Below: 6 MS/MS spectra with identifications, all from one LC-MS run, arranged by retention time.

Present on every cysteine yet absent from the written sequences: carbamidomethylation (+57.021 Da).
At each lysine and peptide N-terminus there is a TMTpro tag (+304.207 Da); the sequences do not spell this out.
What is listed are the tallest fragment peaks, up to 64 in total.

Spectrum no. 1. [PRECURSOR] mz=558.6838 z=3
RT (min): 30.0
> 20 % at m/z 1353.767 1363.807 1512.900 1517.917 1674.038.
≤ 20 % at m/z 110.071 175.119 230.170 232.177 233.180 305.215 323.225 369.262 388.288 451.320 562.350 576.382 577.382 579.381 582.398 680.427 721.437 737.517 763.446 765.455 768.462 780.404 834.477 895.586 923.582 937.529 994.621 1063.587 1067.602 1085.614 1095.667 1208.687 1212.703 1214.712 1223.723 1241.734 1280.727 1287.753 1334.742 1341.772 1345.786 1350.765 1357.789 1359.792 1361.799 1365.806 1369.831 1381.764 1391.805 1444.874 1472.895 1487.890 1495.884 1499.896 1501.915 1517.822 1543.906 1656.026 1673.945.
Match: KGEATQK
Estimated confidence: probable
Order taken from the database: G2-E3
Identified fragments:
  451.320 y1
  579.381 y2
  680.427 y3
  937.529 y6
  737.517 b1
  369.262 b1^2
  923.582 b3
  994.621 b4
  1095.667 b5
  1223.723 b6
  562.350 y2-NH3
  895.586 a3
  1674.038 parent
  305.215 tag ion

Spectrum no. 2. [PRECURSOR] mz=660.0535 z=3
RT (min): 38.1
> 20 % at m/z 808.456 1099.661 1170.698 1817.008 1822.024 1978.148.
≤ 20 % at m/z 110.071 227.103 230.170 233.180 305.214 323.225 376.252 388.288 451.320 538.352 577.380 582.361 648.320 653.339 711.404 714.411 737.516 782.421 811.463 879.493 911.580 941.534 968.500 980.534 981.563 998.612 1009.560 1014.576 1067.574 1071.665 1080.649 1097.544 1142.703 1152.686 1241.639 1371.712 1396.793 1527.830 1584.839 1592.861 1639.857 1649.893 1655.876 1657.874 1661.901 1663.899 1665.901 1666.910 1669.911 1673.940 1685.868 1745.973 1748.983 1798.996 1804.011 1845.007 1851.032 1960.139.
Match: KSSSTAPEMK
Estimated confidence: secure
Order taken from the database: none
Identified fragments:
  451.320 y1
  582.361 y2
  711.404 y3
  808.456 y4
  879.493 y5
  980.534 y6
  1067.574 y7
  1241.639 y9
  737.516 b1
  911.580 b3
  998.612 b4
  1099.661 b5
  1170.698 b6
  1396.793 b8
  1527.830 b9
  1152.686 b6-H2O
  1071.665 a5
  1142.703 a6
  1978.148 parent
  305.214 tag ion

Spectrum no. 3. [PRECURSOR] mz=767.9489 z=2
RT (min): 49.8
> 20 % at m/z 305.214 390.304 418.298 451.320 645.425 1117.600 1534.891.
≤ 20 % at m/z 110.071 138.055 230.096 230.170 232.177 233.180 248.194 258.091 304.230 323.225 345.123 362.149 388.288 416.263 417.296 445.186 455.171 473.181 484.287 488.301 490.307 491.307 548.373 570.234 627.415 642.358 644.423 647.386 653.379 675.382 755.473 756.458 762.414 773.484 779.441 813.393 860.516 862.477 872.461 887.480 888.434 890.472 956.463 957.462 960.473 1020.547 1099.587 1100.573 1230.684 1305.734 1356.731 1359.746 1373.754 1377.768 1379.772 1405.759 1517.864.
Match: IPCSQPPK
Estimated confidence: secure
Order taken from the database: none
Identified fragments:
  451.320 y1
  548.373 y2
  645.425 y3
  773.484 y4
  860.516 y5
  1020.547 y6
  1117.600 y7
  418.298 b1
  675.382 b3
  762.414 b4
  890.472 b5
  627.415 y3-H2O
  755.473 y4-H2O
  756.458 y4-NH3
  1099.587 y7-H2O
  1100.573 y7-NH3
  872.461 b5-H2O
  390.304 a1
  647.386 a3
  862.477 a5
  1534.891 parent
  230.096 int(PC-CO)
  258.091 int(PC)
  345.123 int(PCS)
  473.181 int(PCSQ)
  570.234 int(PCSQP)
  305.214 tag ion

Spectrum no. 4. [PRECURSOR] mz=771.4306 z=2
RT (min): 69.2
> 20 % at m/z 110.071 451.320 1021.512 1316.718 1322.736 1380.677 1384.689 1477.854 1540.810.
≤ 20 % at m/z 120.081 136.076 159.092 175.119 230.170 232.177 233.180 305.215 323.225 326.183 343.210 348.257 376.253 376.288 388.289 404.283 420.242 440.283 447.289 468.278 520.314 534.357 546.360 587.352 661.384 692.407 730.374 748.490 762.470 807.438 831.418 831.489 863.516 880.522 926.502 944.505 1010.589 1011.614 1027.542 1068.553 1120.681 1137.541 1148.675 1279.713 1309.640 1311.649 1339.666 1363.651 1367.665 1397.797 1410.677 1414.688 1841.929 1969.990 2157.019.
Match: YFDTLM(ox)K
Estimated confidence: probable
Order taken from the database: F2-D3
Identified fragments:
  451.320 y1
  468.278 b1
  730.374 b3
  831.418 b4
  944.505 b5
  534.357 y2-CH4SO
  748.490 y4-CH4SO
  863.516 y5-CH4SO
  1010.589 y6-CH4SO
  926.502 b5-H2O
  1027.542 b6-CH4SO
  440.283 a1
  587.352 a2
  120.081 F immonium
  136.076 Y immonium
  305.215 tag ion

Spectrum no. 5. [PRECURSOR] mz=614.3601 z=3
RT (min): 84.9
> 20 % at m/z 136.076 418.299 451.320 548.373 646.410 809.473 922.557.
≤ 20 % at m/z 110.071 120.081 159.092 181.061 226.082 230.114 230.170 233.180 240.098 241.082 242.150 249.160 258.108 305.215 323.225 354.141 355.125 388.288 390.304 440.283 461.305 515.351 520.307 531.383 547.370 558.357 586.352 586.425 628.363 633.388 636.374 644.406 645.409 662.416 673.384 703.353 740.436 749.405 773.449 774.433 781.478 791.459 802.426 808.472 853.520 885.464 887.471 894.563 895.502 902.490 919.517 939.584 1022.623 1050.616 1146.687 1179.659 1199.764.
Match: LLDYLQENPK
Estimated confidence: secure
Order taken from the database: none
Identified fragments:
  451.320 y1
  548.373 y2
  662.416 y3
  791.459 y4
  919.517 y5
  418.299 b1
  531.383 b2
  646.410 b3
  809.473 b4
  922.557 b5
  1050.616 b6
  1179.659 b7
  644.406 y3-H2O
  773.449 y4-H2O
  774.433 y4-NH3
  902.490 y5-NH3
  390.304 a1
  781.478 a4
  894.563 a5
  1022.623 a6
  230.114 int(QE-CO)
  240.098 int(QE-H2O)
  242.150 int(LQ)
  258.108 int(QE)
  136.076 Y immonium
  305.215 tag ion

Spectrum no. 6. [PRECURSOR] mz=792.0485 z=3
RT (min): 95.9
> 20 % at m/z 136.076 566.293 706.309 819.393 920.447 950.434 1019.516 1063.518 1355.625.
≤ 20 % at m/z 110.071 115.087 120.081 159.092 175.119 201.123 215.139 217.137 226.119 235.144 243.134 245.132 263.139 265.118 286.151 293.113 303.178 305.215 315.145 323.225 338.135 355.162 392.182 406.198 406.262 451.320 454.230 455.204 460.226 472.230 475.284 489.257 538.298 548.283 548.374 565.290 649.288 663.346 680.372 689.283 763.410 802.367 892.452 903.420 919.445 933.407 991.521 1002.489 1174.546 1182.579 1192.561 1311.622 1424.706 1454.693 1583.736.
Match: TCPQEVYELMLGCWQR
Estimated confidence: secure
Order taken from the database: none
Identified fragments:
  175.119 y1
  303.178 y2
  489.257 y3
  245.132 y3^2
  649.288 y4
  706.309 y5
  819.393 y6
  950.434 y7
  1063.518 y8
  1192.561 y9
  1355.625 y10
  1454.693 y11
  1583.736 y12
  406.262 b1
  566.293 b2
  663.346 b3
  920.447 b5
  1019.516 b6
  1182.579 b7
  1311.622 b8
  1424.706 b9
  286.151 y2-NH3
  472.230 y3-NH3
  689.283 y5-NH3
  802.367 y6-NH3
  933.407 y7-NH3
  1174.546 y9-H2O
  548.283 b2-H2O
  903.420 b5-NH3
  1002.489 b6-NH3
  538.298 a2
  892.452 a5
  991.521 a6
  215.139 int(EL-CO)
  226.119 int(PQ)
  235.144 int(VY-CO)
  243.134 int(EL)
  263.139 int(VY)
  265.118 int(YE-CO)
  293.113 int(YE)
  315.145 int(WQ)
  355.162 int(PQE)
  392.182 int(EVY)
  406.198 int(YEL)
  454.230 int(PQEV)
  136.076 Y immonium
  159.092 W immonium
  305.215 tag ion

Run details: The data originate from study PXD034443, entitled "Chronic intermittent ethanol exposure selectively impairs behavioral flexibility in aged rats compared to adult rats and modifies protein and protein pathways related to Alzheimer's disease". The sample analysed here came from Rattus norvegicus. The sample: material: hippocampus; time: young adult (8 weeks old at start); tmt mix: ethanol gavage and water gavage rats; fraction: 10. The sample was digested using trypsin. The experiment used Q Exactive HF as its mass spectrometer.